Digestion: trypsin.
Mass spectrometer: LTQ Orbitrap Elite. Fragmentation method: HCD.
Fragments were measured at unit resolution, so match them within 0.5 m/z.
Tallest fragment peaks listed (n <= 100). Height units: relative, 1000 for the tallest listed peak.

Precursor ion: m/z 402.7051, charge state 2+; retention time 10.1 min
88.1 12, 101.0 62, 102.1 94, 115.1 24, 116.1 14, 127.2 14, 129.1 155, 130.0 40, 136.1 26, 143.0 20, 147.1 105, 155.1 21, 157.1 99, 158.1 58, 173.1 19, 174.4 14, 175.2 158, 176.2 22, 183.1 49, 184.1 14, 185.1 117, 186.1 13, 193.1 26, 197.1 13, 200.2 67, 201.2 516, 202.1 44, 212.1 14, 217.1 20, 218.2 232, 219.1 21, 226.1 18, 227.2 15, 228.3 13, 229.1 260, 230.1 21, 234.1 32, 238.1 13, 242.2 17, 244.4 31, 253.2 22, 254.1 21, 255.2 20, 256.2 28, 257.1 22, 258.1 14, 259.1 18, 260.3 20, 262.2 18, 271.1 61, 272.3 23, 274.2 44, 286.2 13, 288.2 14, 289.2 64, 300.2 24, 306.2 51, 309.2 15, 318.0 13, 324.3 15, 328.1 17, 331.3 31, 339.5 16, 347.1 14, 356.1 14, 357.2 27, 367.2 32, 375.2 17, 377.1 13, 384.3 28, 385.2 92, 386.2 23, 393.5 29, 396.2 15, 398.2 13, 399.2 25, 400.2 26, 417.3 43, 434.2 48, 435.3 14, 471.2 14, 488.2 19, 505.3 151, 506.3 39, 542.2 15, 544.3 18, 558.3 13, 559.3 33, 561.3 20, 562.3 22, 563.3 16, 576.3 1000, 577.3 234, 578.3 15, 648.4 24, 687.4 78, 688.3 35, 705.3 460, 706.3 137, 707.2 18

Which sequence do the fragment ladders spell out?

With a charge of 2+, the precursor at m/z 402.7051 amounts to 803.396 Da as a neutral molecule.

y series, read from the C-terminus, starting from water plus a proton (19.018):
y1 175.2: +156.2 = R
y2 306.2: +131.0 = M
y3 434.2: +128.0 = K/Q
y4 505.3: +71.1 = A
y5 576.3: +71.0 = A
y6 705.3: +129.0 = E
Subtract the last y ion from the whole peptide (MH+): 99.1 = V

The b ladder begins at 1.007 (a proton) and is read from the N-terminus:
b2 229.1: +228.1 = perhaps D + L/I, or E + V, or M + P, or N + N (order unknown)
b3 300.2: +71.1 = A

Matched peptide: VEAAQMR. Calculated mass: 803.396 Da. The mass differences alone cannot distinguish K from Q.

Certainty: high, 99%
Fragment assignments: y5 (576.3), a2 (201.2), y6 (705.3), b2 (229.1), y5 M+1 (577.3), y1 (175.2), y4 (505.3), y6 M+1 (706.3), y1-H2O (157.1), y6-H2O (687.4), y2 (306.2), y3 (434.2), y4 M+1 (506.3), y5-NH3 (559.3), b3 (300.2), y3 M+1 (435.3)